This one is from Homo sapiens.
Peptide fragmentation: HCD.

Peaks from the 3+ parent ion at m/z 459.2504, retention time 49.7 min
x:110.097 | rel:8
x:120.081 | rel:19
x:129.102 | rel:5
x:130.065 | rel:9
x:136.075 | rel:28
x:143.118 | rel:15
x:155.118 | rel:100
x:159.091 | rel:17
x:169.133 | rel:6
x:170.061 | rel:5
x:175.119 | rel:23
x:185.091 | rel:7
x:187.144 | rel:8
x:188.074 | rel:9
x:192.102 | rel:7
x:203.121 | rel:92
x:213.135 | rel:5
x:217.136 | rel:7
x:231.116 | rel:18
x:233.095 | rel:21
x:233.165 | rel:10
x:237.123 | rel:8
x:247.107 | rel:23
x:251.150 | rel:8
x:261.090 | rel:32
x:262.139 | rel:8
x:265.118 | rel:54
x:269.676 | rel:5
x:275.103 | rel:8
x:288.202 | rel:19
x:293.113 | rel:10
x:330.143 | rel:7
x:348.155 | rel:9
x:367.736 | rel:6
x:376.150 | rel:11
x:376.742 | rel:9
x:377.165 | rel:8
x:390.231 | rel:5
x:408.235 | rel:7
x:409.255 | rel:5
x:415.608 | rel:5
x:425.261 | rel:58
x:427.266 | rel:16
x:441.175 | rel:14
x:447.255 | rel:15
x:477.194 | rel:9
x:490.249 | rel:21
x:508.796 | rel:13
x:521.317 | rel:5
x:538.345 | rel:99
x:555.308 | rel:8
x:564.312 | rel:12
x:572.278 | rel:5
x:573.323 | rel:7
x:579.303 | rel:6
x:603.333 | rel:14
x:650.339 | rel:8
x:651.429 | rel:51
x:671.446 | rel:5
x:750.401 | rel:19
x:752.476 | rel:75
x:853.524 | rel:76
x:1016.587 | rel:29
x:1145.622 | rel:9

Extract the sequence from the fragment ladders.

The precursor at m/z 459.2504, charge 3+, has a neutral mass of 1374.729 Da.

y series, read from the C-terminus, starting from water plus a proton (19.018):
y1 175.119: +156.101 = R
y2 288.202: +113.083 = L/I
y3 425.261: +137.059 = H
y4 538.345: +113.084 = L/I
y5 651.429: +113.084 = L/I
y6 752.476: +101.047 = T
y7 853.524: +101.048 = T
y8 1016.587: +163.063 = Y
y9 1145.622: +129.035 = E
MH+ - last y ion: 230.11 = possibly M + V

Reading, N- to C-terminus: <gap 230.11>EYTTLLHLR (unresolved stretches are given as masses). Mass does not tell L from I, so L stands for either.

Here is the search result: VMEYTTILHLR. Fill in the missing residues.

- VM: calculated 230.109, observed 230.11
The whole peptide comes to 1374.733 Da, against 1374.729 measured.

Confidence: firm
Fragment assignments: 136.075 [imm Y] | 175.119 [y1] | 203.121 [a2] | 213.135 [y3++] | 231.116 [b2] | 233.095 [internal ME-CO] | 237.123 [internal YT-CO] | 247.107 [internal YT-H2O] | 251.150 [internal LH] | 261.090 [internal ME] | 265.118 [internal YT] | 269.676 [y4++] | 275.103 [internal EY-H2O] | 288.202 [y2] | 293.113 [internal EY] | 367.736 [y6-H2O++] | 376.742 [y6++] | 408.235 [y3-NH3] | 425.261 [y3] | 427.266 [y7++] | 508.796 [y8++] | 521.317 [y4-NH3] | 538.345 [y4] | 564.312 [y9-H2O++] | 573.323 [y9++] | 651.429 [y5] | 752.476 [y6] | 853.524 [y7] | 1016.587 [y8] | 1145.622 [y9]